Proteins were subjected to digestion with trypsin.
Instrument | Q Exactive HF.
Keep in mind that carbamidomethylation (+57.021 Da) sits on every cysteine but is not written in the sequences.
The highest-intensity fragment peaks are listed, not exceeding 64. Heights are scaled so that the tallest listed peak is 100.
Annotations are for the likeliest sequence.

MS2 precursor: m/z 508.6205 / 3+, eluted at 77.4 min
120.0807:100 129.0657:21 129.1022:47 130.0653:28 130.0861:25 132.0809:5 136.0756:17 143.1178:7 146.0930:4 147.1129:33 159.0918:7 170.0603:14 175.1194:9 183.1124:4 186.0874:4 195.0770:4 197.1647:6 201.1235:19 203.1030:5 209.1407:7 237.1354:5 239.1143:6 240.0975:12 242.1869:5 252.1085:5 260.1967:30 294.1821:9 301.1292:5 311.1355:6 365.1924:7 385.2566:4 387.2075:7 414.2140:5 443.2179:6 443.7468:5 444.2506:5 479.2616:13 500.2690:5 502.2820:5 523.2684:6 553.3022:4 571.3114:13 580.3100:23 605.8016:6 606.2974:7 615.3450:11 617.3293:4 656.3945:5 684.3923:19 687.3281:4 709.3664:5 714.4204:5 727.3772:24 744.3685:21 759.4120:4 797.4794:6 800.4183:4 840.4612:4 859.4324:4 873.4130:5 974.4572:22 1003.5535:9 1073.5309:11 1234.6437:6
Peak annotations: 147.1129 -> y(1)+ +K; 294.1821 -> y(2)+ +F; 479.2616 -> y(4)+ +GQ; 580.3100 -> y(5)+ +T; 727.3772 -> y(6)+ +F; 840.4612 -> y(7)+ +L; 242.1869 -> b(2)+ +KL; 500.2690 -> b(4)+ +EE; 571.3114 -> b(5)+ +A; 684.3923 -> b(6)+ +L; 797.4794 -> b(7)+ +L; 129.1022 -> y(1)-H2O+; 130.0861 -> y(1)-NH3+; 709.3664 -> y(6)-H2O+; 553.3022 -> b(5)-H2O+; 656.3945 -> a(6)+; 120.0807 -> Imm-F
Best candidate: KLEEALLFTGQFK
How sure: 0.99
Modifications: none
Formula: C72H114N16O20
Monoisotopic mass: 1522.8395 Da
Share of listed intensity explained: 46%
Bonds covered: 9 of 12
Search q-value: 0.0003
Neutral mass: 1522.840 Da